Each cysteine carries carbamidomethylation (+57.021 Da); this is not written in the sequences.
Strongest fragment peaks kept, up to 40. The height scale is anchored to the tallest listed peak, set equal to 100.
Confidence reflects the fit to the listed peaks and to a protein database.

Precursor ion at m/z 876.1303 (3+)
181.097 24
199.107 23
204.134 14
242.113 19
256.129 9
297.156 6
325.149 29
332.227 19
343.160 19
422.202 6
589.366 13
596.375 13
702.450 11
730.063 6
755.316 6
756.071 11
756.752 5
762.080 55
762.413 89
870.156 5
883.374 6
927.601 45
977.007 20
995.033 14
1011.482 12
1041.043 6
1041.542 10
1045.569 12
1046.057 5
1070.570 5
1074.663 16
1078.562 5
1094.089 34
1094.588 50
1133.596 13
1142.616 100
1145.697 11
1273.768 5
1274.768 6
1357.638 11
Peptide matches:
  SGPTPPTSENEQKQAFPKLTGVKGK: secure, 99%
Molecular formula: C115H188N32O38
Monoisotopic mass: 2625.3762 Da
Mass error: -2.7 ppm
Share of listed intensity explained: 64%
Protein match: FYN-binding protein 1 (FYB1, O15117)
Location: 155-179
Measured neutral mass: 2625.369 Da
Residues the ladder does not order: S1-P3, S8-K13, P17-K18, T20-V22, G24-K25
Ions assigned:
181.097 24 <int. PT-H2O>
199.107 23 <int. PT>
204.134 14 <y2>
242.113 19 <b3>
256.129 9 <int. GPT>
297.156 6 <n/a>
325.149 29 <b4-H2O>
332.227 19 <y3>
343.160 19 <b4>
422.202 6 <b5-H2O>
589.366 13 <y6>
596.375 13 <int. PKLTGV>
702.450 11 <y7>
730.063 6 <n/a>
755.316 6 <n/a>
756.071 11 <n/a>
756.752 5 <n/a>
762.080 55 <n/a>
762.413 89 <n/a>
870.156 5 <n/a>
883.374 6 <n/a>
927.601 45 <y9>
977.007 20 <n/a>
995.033 14 <y18++>
1011.482 12 <n/a>
1041.043 6 <n/a>
1041.542 10 <n/a>
1045.569 12 <y19++>
1046.057 5 <n/a>
1070.570 5 <n/a>
1074.663 16 <y10>
1078.562 5 <n/a>
1094.089 34 <y20++>
1094.588 50 <y20++ iso1>
1133.596 13 <n/a>
1142.616 100 <y21++>
1145.697 11 <y11>
1273.768 5 <y12>
1274.768 6 <y12 iso1>
1357.638 11 <n/a>

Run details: The sample was prepared from Homo sapiens. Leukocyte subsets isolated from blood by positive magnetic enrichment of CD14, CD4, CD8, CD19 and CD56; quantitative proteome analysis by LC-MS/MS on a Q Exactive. Conditions of this sample: clinical group: rheumatoid arthritis; material: CD14+ monocytes; method: LC-MS/MS Q Exactive. The enzyme used for digestion was trypsin. Dissociation method: HCD.